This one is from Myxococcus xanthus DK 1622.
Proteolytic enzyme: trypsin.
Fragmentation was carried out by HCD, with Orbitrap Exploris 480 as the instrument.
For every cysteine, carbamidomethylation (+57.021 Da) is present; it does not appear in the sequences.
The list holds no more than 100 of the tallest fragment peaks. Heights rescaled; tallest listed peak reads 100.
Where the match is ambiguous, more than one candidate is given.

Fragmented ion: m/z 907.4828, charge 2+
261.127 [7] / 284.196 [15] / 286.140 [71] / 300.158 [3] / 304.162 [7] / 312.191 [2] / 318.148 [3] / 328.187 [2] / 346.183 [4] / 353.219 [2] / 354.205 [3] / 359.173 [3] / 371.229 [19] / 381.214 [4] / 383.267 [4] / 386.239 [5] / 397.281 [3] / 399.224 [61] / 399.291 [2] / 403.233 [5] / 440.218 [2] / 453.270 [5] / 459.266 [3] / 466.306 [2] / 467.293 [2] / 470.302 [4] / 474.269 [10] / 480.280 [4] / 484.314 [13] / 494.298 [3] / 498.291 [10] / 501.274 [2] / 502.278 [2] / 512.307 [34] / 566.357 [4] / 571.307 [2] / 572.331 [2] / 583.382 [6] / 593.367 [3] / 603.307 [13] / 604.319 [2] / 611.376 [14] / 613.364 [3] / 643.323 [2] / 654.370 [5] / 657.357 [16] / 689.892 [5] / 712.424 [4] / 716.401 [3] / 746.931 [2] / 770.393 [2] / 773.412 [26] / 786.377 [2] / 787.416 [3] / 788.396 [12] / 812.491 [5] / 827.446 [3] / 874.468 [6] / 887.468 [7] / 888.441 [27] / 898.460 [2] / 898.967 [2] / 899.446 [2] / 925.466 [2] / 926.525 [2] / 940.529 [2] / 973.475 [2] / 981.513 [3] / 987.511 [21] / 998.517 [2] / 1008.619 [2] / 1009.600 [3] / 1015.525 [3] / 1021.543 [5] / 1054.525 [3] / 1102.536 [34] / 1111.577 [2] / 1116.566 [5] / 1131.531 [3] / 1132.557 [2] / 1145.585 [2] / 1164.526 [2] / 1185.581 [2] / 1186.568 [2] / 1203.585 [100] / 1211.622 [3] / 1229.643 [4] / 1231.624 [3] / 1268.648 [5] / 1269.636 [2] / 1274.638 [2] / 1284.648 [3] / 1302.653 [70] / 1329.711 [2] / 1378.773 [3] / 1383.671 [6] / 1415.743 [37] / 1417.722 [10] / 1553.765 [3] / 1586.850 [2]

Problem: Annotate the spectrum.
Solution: 284.196 is internal LGL, 286.140 is b3, 304.162 is y2, 371.229 is a4, 381.214 is b4-H2O, 383.267 is internal GLLV, 397.281 is internal LGLL, 399.224 is b4, 403.233 is y3, 474.269 is y4, 484.314 is a5, 494.298 is b5-H2O, 512.307 is b5, 583.382 is a6, 593.367 is b6-H2O, 603.307 is y5, 611.376 is b6, 643.323 is y12-NH3(2+), 712.424 is b7, 773.412 is y7, 827.446 is b8, 888.441 is y8, 898.967 is precursor-NH3(2+), 926.525 is b9, 987.511 is y9, 1102.536 is y10, 1185.581 is y11-H2O, 1186.568 is y11-NH3, 1203.585 is y11, 1284.648 is y12-H2O, 1302.653 is y12, 1415.743 is y13

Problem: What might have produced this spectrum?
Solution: DLGLLVTDVDGIEAVER
ID confidence: 99%

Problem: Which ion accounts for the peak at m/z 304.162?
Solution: mz=304.162; ion=y2; description=the last 2 residues (ER), charge 1+

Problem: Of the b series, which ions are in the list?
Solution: b3, b4, b5, b6, b7, b8 and b9.

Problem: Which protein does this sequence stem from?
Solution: Fibril biogenesis regulator DifC (difC, Q1CXR2), residues 81 to 97.

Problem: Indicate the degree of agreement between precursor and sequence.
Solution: The theoretical value, m/z 907.4807, yields a relative error of +2.3 ppm.